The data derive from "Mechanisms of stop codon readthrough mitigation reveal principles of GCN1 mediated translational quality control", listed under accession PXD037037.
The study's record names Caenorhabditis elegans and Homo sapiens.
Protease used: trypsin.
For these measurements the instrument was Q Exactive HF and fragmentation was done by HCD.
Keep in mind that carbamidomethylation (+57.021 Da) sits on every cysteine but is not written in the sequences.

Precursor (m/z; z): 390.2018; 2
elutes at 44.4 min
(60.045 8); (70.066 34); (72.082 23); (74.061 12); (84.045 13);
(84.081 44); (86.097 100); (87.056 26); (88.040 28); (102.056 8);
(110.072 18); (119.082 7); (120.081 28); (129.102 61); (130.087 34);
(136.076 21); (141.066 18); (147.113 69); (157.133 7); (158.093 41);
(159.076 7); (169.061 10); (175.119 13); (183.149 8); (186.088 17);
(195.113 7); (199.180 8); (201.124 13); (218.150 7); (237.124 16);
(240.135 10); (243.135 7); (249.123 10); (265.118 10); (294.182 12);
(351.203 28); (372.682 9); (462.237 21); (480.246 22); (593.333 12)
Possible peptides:
- DALEGFK | confident, 99%
Modified residues: none; Elemental formula: C35H54N8O12; Monoisotopic mass: 778.3861 Da; Precursor error: +3.8 ppm; Intensity explained: 59%; Protein: MATH domain-containing protein (pqn-87, G2HK03); Species: Caenorhabditis elegans; Observed mass: 778.389 Da; Order not fixed by the main ion series: D1-A2
Annotated peaks: immonium E-H2O at 84.045, immonium K-NH3 at 84.081, immonium L/I at 86.097, a1 at 88.040, immonium E at 102.056, immonium F at 120.081, y1-H2O at 129.102, y1-NH3 at 130.087, y1 at 147.113, a2 at 159.076, b2-H2O at 169.061, int LE at 243.135, y2 at 294.182, y3 at 351.203, y4-H2O at 462.237, y4 at 480.246, y5 at 593.333